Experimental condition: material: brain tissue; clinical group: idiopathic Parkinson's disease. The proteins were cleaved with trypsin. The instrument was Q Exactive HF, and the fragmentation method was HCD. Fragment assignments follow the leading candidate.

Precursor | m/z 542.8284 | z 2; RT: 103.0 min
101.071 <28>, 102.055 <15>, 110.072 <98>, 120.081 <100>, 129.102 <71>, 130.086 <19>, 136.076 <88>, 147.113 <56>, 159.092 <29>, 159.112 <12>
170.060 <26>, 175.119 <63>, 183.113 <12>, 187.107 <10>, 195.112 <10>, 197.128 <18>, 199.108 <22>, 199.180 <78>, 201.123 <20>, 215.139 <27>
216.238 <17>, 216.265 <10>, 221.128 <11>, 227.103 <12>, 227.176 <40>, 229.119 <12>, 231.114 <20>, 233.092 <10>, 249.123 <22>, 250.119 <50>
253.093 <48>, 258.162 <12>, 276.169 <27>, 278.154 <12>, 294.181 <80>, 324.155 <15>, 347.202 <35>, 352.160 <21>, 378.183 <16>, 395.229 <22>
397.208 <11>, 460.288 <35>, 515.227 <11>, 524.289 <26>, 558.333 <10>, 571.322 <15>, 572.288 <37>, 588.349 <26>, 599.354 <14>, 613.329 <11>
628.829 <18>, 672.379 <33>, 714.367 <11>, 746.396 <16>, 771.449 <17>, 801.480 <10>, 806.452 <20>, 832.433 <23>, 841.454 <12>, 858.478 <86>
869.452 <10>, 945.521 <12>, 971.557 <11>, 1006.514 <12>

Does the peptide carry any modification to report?
None to report.

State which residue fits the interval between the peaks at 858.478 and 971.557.
The spacing comes out at 113.079. That corresponds to leucine or isoleucine (L/I), residue mass 113.084.

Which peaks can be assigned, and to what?
- y1, 175.119
- y5, 558.333
- y6, 672.379
- y7, 771.449
- y8, 858.478
- y9, 971.557
- b2, 227.176
- y8-NH3, 841.454
- a2, 199.180

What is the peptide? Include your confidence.
* ILSVNGVNLR, probability 0.99
Another precursor seems to contribute: DHVYLQLHHLPPEQLATR, 4+, precursor 542.54. Ions: b2 253.093, y3 347.202, b3 352.160, y4 460.288, b4 515.227, y5 588.349, b7 869.452, b8 1006.514